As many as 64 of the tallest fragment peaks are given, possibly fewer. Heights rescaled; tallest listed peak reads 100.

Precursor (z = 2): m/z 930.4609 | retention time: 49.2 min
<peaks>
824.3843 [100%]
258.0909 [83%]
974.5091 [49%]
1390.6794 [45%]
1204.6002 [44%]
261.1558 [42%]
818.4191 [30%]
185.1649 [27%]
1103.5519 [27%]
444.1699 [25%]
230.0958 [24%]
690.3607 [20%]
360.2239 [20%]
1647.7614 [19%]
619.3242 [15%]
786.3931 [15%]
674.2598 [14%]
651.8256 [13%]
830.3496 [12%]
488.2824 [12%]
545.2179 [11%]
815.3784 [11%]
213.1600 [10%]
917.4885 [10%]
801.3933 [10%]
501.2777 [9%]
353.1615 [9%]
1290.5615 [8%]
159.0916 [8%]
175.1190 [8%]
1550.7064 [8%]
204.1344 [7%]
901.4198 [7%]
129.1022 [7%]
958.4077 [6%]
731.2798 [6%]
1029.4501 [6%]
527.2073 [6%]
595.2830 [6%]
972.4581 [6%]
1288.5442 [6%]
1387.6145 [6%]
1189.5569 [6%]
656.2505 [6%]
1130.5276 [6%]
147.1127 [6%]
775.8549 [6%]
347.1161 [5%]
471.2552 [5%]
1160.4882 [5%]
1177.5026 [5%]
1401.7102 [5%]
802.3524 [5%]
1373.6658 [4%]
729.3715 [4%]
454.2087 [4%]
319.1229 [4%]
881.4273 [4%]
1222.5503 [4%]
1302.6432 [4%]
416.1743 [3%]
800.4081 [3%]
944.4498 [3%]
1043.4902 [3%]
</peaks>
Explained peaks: 147.11 [y1 +K] | 204.13 [y2 +G] | 261.16 [y3 +G] | 360.22 [y4 +V] | 488.28 [y5 +Q] | 619.32 [y6 +M] | 690.36 [y7 +A] | 818.42 [y8 +Q] | 917.49 [y9 +V] | 974.51 [y10 +G] | 1103.55 [y11 +E] | 1204.60 [y12 +T] | 1390.68 [y13 +W] | 1550.71 [y14 +C(+57.02)] | 775.85 [y14++] | 1647.76 [y15 +P] | 824.38 [y15++] | 213.16 [b2 +VI] | 129.10 [y1-H2O] | 471.26 [y5-NH3] | 801.39 [y8-NH3] | 815.38 [y15-H2O++] | 185.16 [a2] | 230.10 [internal-PC(+57.02)-CO] | 258.09 [internal-PC(+57.02)] | 319.12 [internal-C(+57.02)W-CO] | 347.12 [internal-C(+57.02)W] | 444.17 [internal-PC(+57.02)W] | 545.22 [internal-PC(+57.02)WT] | 674.26 [internal-PC(+57.02)WTE] | 731.28 [internal-PC(+57.02)WTEG] | 159.09 [Imm-W]
Peptide matches:
* VIPC(+57.02)WTEGVQAMQVGGK [0.99]
Bond coverage: 15 of 16 | Protein's organism: Cupriavidus necator | Order taken from the database: V1-I2

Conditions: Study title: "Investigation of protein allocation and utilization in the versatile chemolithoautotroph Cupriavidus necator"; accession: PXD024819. Source species: Cupriavidus necator H16. Conditions of this sample: strain: H16 (DSM 428); genome: GCA_000009285.2; material: whole cells; setting: chemostat steady state; medium: minimal medium, ammonium limitation (fructose carbon source); dilution rate: 0.20 per hour. Proteolysis was carried out with trypsin. Acquisition: HCD on Q Exactive HF.